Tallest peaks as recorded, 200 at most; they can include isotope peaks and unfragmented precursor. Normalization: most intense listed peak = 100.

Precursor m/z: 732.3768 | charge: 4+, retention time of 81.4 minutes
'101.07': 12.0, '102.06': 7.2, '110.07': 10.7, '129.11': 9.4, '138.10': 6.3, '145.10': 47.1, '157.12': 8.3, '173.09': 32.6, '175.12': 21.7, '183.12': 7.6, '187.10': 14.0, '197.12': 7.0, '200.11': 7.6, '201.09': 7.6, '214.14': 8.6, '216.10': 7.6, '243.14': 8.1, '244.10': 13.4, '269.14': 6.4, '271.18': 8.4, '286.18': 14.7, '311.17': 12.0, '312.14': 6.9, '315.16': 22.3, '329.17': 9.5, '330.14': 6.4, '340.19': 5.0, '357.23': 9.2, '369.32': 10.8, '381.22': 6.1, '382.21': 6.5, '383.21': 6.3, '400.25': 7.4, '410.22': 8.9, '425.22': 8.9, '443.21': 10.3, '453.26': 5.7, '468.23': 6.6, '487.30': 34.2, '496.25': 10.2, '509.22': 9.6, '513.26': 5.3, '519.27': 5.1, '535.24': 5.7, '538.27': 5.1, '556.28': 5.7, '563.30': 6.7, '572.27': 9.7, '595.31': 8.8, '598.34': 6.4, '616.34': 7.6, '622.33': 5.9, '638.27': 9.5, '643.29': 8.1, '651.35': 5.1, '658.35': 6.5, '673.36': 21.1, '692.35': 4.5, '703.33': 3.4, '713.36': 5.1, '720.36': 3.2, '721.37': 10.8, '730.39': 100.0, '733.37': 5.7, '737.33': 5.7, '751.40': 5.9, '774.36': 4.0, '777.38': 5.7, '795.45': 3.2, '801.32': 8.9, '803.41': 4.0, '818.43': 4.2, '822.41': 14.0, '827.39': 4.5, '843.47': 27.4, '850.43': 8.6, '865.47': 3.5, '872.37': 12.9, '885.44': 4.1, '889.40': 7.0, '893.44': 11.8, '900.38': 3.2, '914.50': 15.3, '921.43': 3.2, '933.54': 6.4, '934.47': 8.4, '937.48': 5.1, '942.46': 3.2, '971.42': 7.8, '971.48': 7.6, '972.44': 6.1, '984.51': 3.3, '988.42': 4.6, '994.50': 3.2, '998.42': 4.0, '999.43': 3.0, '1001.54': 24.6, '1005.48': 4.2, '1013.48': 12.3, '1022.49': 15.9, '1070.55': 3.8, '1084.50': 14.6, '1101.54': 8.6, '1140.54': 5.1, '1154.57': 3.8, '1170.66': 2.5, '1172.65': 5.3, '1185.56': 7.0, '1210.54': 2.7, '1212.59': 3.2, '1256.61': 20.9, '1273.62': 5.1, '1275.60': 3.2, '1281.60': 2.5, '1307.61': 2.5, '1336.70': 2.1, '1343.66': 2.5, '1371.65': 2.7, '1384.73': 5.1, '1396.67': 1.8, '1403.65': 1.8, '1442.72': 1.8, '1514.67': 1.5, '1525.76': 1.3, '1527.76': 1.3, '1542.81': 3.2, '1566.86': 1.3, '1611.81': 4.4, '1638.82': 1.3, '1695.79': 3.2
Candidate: TALVNDAHAEYAKLEEAVSAIGGEAQIR (secure)
Mods: none
Molecular formula: C126H204N36O44
Share of listed intensity explained: 44%
Bond coverage: 16 of 27
Order not fixed by the main ion series: T1-A2, V4-H8, L14-V18, A25-I27
Assigned peaks:
Q immonium: 101.07
E immonium: 102.06
H immonium: 110.07
a2: 145.10
b2: 173.09
y1: 175.12
internal GGE: 244.10
y2-17: 271.18
b3: 286.18
internal LEEA: 443.21
y4: 487.30
y5-18: 598.34
y5: 616.34
y6: 673.36
y7-17: 713.36
y7: 730.39
b8: 822.41
y8: 843.47
b9: 893.44
y9: 914.50
y10-17: 984.51
a10: 994.50
y10: 1001.54
b10: 1022.49
b11: 1185.56
b12: 1256.61
y15: 1542.81

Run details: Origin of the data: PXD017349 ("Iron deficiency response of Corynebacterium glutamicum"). Species: Corynebacterium glutamicum ATCC 13032. Sample conditions: strain: ATCC 13032; genotype: wild type; material: cells; medium: glucose minimal medium; time: late exponential phase; treatment: regular iron; dose: 36 µM iron. The enzyme used for digestion was trypsin. Source instrument: TripleTOF 6600.